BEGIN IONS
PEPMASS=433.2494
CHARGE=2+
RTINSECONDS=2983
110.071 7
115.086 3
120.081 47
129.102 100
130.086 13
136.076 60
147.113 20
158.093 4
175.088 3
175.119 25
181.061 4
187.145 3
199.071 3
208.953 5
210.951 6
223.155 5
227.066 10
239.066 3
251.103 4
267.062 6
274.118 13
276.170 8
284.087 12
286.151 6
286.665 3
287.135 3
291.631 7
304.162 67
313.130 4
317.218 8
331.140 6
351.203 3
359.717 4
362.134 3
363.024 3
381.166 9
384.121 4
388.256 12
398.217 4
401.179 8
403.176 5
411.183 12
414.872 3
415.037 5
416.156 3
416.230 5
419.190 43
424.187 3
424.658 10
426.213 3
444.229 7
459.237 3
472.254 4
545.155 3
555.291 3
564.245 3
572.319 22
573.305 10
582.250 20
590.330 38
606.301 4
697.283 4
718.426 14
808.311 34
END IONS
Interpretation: FKW[+15.9949]AGIK [90%]
Modified residues: oxidation on W3
Formula: C43H64N10O9
Calculated mass: 864.4858 Da
Mass error: -1.8 ppm
Share of listed intensity explained: 37%
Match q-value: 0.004
Protein: Cytochrome c1, heme protein, mitochondrial (CYT1, P07143)
Protein's organism: Saccharomyces cerevisiae
Observed mass: 864.484 Da
Explained peaks: 147.113 -> y(1) | 317.218 -> y(3) | 388.256 -> y(4) | 590.330 -> y(5) | 718.426 -> y(6) | 359.717 -> y(6)++ | 276.170 -> b(2) | 606.301 -> b(5) | 129.102 -> y(1)-H2O | 130.086 -> y(1)-NH3 | 573.305 -> y(5)-NH3 | 351.203 -> y(6)-NH3++ | 331.140 -> int W[+15.9949]AG | 459.237 -> int KW[+15.9949]AG | 120.081 -> imm F

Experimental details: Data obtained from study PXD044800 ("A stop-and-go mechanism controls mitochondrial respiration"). The sample was sourced from Saccharomyces cerevisiae. The sample: material: mitochondria. Proteins were cut into peptides with trypsin. The instrument was Orbitrap Exploris 480.